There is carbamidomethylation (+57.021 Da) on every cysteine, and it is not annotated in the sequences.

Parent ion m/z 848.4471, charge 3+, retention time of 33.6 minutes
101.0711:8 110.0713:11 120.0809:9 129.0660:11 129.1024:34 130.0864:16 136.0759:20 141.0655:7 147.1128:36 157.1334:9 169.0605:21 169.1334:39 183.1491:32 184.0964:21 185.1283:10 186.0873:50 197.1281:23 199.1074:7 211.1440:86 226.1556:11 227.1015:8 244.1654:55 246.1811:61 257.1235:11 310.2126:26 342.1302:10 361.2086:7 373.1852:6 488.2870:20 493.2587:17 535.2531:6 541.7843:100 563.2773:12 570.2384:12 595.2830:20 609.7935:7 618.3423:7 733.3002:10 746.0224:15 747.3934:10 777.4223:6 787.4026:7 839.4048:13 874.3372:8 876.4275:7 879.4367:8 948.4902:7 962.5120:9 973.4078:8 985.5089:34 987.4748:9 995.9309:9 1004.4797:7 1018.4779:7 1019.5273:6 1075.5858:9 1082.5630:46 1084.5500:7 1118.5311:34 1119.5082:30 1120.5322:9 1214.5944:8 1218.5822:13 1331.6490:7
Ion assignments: [(147.1128, "y(1)+ +K"), (244.1654, "y(2)+ +P"), (488.2870, "y(4)+ +PF"), (787.4026, "y(7)+ +GNQ"), (985.5089, "y(9)+ +PT"), (493.2587, "y(9)++"), (1082.5630, "y(10)+ +P"), (541.7843, "y(10)++"), (186.0873, "b(2)+ +GQ"), (257.1235, "b(3)+ +A"), (962.5120, "b(9)+"), (1075.5858, "b(10)+ +I"), (129.1024, "y(1)-H2O+"), (130.0864, "y(1)-NH3+"), (226.1556, "y(2)-H2O+"), (169.0605, "b(2)-NH3+"), (1019.5273, "b(20)-H2O++"), (373.1852, "internal QPF"), (595.2830, "internal PPTGNQ"), (101.0711, "Q immonium"), (110.0713, "H immonium"), (120.0809, "F immonium")]
Putative IDs:
1. GQAGGK[+100.0160]LHIIEVGTPPTGNQPFPK [0.90]
Molecular formula: C114H179N31O35 | Precursor error: +0.6 ppm | Bond coverage: 10 of 23 | Neutral mass: 2542.319 Da

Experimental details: The sample under study is from Mus musculus. The study asks how lysine succinylation of brain proteins changes after intracerebral hemorrhage in mice. Hemorrhage was induced by collagenase injection into the left striatum, with saline-injected sham controls. Brain tissue was taken 3 days later for label-free quantitative succinylproteomics, with three biological replicates per group. The sample: strain: C57BL/6; material: brain tissue; treatment: sham (saline injection); time: 3 days after surgery; extract: succinyllysine-enriched peptides. Digest: trypsin. MS/MS on Q Exactive HF, fragmentation by HCD.